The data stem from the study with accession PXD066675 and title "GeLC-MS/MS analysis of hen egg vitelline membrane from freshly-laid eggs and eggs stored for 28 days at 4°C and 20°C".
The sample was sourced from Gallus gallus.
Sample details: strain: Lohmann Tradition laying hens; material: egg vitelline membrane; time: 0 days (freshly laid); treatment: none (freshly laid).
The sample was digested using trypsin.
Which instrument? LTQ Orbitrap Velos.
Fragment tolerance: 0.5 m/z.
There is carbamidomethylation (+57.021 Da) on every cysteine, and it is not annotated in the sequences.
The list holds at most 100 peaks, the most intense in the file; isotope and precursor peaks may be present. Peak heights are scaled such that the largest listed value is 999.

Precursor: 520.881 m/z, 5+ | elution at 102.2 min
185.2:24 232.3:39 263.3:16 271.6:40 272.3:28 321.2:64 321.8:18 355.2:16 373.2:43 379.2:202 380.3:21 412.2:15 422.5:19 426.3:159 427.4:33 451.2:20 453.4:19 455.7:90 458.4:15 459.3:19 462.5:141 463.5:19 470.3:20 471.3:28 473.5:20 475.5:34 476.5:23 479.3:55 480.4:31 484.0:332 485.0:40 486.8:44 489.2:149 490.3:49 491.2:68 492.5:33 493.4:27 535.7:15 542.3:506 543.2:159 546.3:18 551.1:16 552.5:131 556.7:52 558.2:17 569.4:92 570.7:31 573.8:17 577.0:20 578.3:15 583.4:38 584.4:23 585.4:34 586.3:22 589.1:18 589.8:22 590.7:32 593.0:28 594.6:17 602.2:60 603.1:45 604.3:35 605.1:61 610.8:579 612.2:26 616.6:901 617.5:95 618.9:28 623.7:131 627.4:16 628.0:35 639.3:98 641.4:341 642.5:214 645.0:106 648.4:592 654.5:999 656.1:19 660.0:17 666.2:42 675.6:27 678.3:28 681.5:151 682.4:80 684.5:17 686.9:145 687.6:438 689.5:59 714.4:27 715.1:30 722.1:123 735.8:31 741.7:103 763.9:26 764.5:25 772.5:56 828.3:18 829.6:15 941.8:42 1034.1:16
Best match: ADHPFLFLIKHNPTNTIVYFGR
P(correct): 99%
Mods: none
Monoisotopic mass: 2599.3700 Da
Intensity explained: 39%
Cleavages seen: 6 of 21
Marked peaks: 232.3 (y(2)); 379.2 (y(3)); 380.3 (y(3) isotope); 462.5 (b(8)-H2O^2+); 542.3 (y(4)); 543.2 (y(4) isotope); 616.6 (b(16)^3+); 641.4 (y(5)); 654.5 (b(17)^3+); 681.5 (b(6)); 682.4 (b(6) isotope); 741.7 (b(19)^3+)